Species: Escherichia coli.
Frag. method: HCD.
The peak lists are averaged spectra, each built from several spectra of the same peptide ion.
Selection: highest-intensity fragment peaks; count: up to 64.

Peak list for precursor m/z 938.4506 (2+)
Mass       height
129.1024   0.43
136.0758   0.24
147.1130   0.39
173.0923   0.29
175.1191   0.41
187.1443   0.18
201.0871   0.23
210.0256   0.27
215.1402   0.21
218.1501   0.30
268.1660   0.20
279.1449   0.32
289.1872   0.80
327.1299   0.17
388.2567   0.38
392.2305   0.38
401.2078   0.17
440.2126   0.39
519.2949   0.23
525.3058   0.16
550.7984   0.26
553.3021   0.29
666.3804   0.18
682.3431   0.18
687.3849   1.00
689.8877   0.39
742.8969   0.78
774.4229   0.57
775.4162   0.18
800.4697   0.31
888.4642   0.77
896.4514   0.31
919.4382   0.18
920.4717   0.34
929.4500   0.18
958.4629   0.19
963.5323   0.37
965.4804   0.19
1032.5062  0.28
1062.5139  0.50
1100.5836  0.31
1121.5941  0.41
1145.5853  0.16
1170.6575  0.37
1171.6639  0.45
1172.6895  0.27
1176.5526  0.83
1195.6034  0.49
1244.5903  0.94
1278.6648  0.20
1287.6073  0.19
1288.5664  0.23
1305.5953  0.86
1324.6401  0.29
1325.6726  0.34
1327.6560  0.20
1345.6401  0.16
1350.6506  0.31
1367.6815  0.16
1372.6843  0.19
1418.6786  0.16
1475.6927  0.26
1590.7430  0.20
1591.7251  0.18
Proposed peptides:
  ATIDGLENM(+43.01)NSPAMVAAK [99%]
Modifications: carbamylation on M9; Molecular formula: C77H130N22O28S2; Monoisotopic mass: 1874.8866 Da; Bond coverage: 15 of 17
Ions assigned:
ion	m/z
y1	147.11
y2	218.15
y3	289.19
y4	388.26
y5	519.29
y7	687.38
y8	774.42
y9	888.46
y10	1062.51
y11	1176.55
y12	1305.60
y13	1418.68
y14	1475.69
y15	1590.74
b2	173.09
b4	401.21
y1-H2O	129.10
y12-NH3	1288.57
b3-H2O	268.17
b5-H2O	440.21
b6-H2O	553.30
b7-H2O	682.34
p-H2O²⁺	929.45
int. TI-CO	187.14
int. TI	215.14
y8 13C	775.42
y15 13C	1591.73